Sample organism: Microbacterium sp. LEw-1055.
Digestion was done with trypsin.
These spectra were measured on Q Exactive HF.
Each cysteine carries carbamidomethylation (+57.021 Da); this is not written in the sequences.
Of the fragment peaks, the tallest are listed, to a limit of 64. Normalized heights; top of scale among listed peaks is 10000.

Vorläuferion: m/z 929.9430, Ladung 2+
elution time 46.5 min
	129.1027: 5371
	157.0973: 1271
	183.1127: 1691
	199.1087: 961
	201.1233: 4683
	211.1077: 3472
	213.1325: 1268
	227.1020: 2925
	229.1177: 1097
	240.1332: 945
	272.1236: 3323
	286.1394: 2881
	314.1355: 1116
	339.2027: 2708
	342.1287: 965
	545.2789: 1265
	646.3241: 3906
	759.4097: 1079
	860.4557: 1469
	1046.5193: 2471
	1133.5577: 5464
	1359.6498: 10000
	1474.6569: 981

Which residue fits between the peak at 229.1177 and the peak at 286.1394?
Observed difference: 57.0217. Matching residue: glycine (G). Residue mass: 57.0215.

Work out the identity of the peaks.
y5 545.2789, y6 +T 646.3241, y7 +I 759.4097, y8 +T 860.4557, y10 +GE 1046.5193, y11 +S 1133.5577, y13 +PE 1359.6498, b2 +EV 229.1177, b3 +G 286.1394, b2-H2O 211.1077, a2 201.1233, int VG-CO 129.1027, int VG 157.0973, int PE-CO 199.1087, int PE 227.1020, int GVD 272.1236, int PES 314.1355, int DPE 342.1287

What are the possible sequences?
EVGVDPESGETITAQNGR, 99%

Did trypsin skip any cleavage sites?
The peptide contains none.

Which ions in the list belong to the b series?
b2 and b3.